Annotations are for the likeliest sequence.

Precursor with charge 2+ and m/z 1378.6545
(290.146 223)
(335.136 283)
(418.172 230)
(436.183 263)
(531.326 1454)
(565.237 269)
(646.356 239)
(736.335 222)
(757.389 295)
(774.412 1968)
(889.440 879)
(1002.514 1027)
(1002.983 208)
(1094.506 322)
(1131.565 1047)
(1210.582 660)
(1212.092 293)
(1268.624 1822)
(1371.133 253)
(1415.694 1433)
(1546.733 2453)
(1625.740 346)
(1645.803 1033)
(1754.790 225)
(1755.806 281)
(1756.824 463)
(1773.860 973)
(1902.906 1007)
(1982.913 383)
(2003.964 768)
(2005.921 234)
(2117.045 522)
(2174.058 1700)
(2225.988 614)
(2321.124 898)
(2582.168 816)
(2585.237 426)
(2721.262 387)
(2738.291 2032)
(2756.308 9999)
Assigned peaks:
  290.146 y2 +DR
  531.326 y4 +KI
  646.356 y5 +D
  774.412 y6 +Q
  889.440 y7 +D
  1002.514 y8 +I
  1131.565 y9 +E
  1268.624 y10 +H
  1415.694 y11 +F
  1546.733 y12 +M
  1645.803 y13 +V
  1773.860 y14 +Q
  1902.906 y15 +E
  2003.964 y16 +T
  2117.045 y17 +L
  2174.058 y18 +G
  2321.124 y19 +F
  2585.237 y21 +YT
  335.136 b3 +GNY
  436.183 b4 +T
  1210.582 b11
  1625.740 b14 +MFH
  1754.790 b15 +E
  1982.913 b17 +ID
  2225.988 b19 +QD
  757.389 y6-NH3
  1756.824 y14-NH3
  418.172 b4-H2O
  565.237 b5-H2O
  736.335 b7-NH3
  2756.308 prec
  1755.806 b15 isotope
Matches:
* GNYTFGLTEQVMFHEIDQDKIDR, probability 0.99
Formula: C121H182N32O40S
Share of listed intensity explained: 88%
Bonds covered: 19 of 22
Protein: Large ribosomal subunit protein uL5 (rplE, A0ABY3Z5W5)
Protein's organism: Streptomyces rimosus
Order not fixed by the main ion series: G1-N2, K20-I21, D22-R23

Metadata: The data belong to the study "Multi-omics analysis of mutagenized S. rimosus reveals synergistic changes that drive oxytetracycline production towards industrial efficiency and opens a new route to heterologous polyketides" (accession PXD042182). Source organism: Streptomyces rimosus subsp. rimosus. Sample details: material: cells. Digestion was done with trypsin. The experiment used Q Exactive HF as its mass spectrometer. These are deconvoluted peaks, so an ion of higher charge, the precursor included, can appear at its 1+ m/z.